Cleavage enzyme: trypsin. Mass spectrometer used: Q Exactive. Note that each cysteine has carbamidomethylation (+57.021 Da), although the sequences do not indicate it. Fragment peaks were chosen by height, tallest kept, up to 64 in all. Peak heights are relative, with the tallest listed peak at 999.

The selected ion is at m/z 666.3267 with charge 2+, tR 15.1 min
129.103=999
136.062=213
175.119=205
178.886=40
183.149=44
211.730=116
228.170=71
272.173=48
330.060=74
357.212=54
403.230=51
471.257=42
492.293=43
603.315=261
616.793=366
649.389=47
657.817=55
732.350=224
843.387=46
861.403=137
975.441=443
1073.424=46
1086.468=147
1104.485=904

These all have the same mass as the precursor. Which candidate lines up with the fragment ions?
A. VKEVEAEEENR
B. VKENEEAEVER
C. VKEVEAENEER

It is B, VKENEEAEVER. Count of matched b and y ions: 6 for A, 11 for B and 6 for C.

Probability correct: 99%
Fragment annotation:
  1104.485 y(9)
  975.441 y(8)
  616.793 y(10)++
  603.315 y(5)
  732.350 y(6)
  175.119 y(1)
  1086.468 y(9)-H2O
  861.403 y(7)
  228.170 b(2)
  657.817 precursor-NH3++
  357.212 b(3)
  403.230 y(3)
  843.387 y(7)-H2O
  471.257 b(4)